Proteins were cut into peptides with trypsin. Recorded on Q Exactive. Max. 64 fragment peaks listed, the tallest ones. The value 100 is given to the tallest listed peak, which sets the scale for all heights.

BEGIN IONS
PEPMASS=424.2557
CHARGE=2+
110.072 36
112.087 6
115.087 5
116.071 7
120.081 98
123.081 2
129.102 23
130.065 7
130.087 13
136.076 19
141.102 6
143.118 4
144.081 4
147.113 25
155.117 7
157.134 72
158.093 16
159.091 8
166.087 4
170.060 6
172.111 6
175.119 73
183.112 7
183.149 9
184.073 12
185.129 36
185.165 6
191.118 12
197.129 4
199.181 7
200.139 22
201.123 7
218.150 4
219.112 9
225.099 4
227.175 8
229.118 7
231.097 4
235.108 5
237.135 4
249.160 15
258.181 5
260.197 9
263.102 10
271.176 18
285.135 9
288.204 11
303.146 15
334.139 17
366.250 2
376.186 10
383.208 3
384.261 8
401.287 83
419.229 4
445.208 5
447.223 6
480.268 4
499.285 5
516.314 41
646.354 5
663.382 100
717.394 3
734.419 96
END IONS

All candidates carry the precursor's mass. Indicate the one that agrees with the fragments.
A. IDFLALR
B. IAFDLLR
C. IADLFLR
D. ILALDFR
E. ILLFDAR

IAFDLLR, listed as B. Matched b and y fragment ions: 5 for A, 8 for B, 5 for C, 3 for D and 3 for E.

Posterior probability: 95%
Fragment assignments: 112.09 (immonium R-17), 120.08 (immonium F), 157.13 (a2), 158.09 (y1-17), 175.12 (y1), 185.13 (b2), 191.12 (AF-28 internal), 199.18 (LL-28 internal), 201.12 (DL-28 internal), 219.11 (AF internal), 227.18 (LL internal), 229.12 (DL internal), 235.11 (FD-28 internal), 263.10 (FD internal), 271.18 (y2-17), 288.20 (y2), 334.14 (AFD internal), 376.19 (FDL internal), 384.26 (y3-17), 401.29 (y3), 419.23 (a4), 447.22 (b4), 499.29 (y4-17), 516.31 (y4), 646.35 (y5-17), 663.38 (y5), 717.39 (y6-17), 734.42 (y6)